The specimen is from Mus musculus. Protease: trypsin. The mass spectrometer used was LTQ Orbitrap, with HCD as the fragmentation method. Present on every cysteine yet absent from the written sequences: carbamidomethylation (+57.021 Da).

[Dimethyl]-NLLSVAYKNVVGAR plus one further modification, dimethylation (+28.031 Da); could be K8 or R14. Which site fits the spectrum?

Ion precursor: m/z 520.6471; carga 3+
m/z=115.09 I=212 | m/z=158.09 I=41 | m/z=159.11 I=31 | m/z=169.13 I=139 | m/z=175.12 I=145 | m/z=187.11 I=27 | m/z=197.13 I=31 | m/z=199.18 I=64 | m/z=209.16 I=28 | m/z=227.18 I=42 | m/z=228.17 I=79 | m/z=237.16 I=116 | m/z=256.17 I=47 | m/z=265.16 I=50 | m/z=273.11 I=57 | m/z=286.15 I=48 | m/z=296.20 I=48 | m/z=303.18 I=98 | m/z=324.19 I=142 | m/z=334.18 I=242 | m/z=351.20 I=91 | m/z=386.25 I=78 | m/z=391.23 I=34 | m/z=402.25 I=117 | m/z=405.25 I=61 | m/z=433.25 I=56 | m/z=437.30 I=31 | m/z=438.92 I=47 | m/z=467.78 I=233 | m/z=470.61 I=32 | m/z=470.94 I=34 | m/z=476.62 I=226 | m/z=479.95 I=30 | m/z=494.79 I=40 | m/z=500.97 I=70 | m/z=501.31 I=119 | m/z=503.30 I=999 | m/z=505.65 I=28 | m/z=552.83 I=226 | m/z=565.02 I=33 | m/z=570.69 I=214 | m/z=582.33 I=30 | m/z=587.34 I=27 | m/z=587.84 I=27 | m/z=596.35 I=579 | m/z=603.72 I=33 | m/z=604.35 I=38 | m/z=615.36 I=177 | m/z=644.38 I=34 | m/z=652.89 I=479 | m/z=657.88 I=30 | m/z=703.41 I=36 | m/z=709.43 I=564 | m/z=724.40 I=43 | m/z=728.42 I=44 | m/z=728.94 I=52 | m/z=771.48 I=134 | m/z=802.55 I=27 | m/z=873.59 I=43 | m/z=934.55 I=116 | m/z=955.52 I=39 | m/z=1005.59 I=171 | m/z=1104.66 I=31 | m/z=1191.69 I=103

A fit to y1 at 175.12, y3 at 303.18 and y4 at 402.25 is obtained with K8 and not with R14. The peptide is [Dimethyl]-NLLSVAYK[Dimethyl]NVVGAR; the site is K8.

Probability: 90%
Assignments: 115.09 [a1], 158.09 [y1-NH3], 159.11 [SV-CO internal], 175.12 [y1], 187.11 [SV internal], 199.18 [LL-CO internal], 227.18 [LL internal], 228.17 [a2], 256.17 [b2], 286.15 [y3-NH3], 303.18 [y3], 334.18 [VAY internal], 386.25 [y7^2], 391.23 [AYK[Dimethyl] internal], 402.25 [y4], 467.78 [y8^2], 494.79 [y9-NH3^2], 503.30 [y9^2], 552.83 [y10^2], 587.34 [y11-H2O^2], 587.84 [y11-NH3^2], 596.35 [y11^2], 615.36 [y6], 644.38 [y12-NH3^2], 652.89 [y12^2], 709.43 [y13^2], 771.48 [y7], 934.55 [y8], 1005.59 [y9], 1104.66 [y10], 1191.69 [y11]